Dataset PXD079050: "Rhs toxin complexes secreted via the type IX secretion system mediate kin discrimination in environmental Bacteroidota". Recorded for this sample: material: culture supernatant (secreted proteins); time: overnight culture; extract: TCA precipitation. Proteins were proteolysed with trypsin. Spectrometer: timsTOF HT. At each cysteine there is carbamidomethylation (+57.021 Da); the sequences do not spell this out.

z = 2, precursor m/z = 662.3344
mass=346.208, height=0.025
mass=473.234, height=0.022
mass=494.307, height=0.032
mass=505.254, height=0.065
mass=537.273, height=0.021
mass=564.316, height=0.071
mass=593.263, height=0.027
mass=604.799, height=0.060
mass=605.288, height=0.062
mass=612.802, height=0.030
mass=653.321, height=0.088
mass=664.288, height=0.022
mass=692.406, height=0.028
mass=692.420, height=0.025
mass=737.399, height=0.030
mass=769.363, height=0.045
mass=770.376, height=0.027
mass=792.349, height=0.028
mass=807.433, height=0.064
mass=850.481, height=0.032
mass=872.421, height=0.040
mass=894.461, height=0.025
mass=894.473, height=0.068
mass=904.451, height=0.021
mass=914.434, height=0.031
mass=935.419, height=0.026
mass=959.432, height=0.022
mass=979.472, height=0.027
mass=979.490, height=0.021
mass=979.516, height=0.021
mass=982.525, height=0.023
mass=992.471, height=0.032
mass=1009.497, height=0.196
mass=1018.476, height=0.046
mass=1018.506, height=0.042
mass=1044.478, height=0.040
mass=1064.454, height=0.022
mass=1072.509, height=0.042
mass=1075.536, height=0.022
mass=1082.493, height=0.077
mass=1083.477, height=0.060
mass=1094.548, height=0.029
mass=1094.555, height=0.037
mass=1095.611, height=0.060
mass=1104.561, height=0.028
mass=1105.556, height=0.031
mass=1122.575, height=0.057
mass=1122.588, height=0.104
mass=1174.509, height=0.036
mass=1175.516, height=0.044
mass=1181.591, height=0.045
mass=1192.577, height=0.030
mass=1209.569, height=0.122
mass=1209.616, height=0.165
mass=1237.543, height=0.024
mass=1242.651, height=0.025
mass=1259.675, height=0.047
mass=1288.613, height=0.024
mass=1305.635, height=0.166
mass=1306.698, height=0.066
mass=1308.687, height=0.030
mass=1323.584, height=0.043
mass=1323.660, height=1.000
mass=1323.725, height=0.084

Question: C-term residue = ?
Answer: Lysine, written K.

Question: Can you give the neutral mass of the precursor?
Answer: With 1.00728 as the proton mass, (m/z − 1.00728) × 2 = 1322.654 Da.

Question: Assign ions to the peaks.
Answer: 346.208 [y3], 564.316 [y5], 692.406 [y6], 807.433 [y7], 894.473 [y8], 1009.497 [y9], 505.254 [y9++], 1122.575 [y10], 1209.616 [y11], 992.471 [y9-NH3], 1104.561 [y10-H2O], 1105.556 [y10-NH3], 1192.577 [y11-NH3], 653.321 [parent-H2O++], 1323.660 [parent]

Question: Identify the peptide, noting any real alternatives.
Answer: NSIDSDKFAQAK - 99%

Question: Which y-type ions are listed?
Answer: y3, y5, y6, y7, y8, y9, y10 and y11.

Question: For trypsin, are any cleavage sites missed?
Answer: No cut occurred after K7, so the count is 1.

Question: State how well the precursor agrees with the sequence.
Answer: m/z calculated: 662.3306. Resulting error: +5.7 ppm.

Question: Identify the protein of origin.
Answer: Tetratricopeptide repeat protein (D1631_17585, A0A3M7TKP4), residues 35 to 46 (shared; other genes: 1).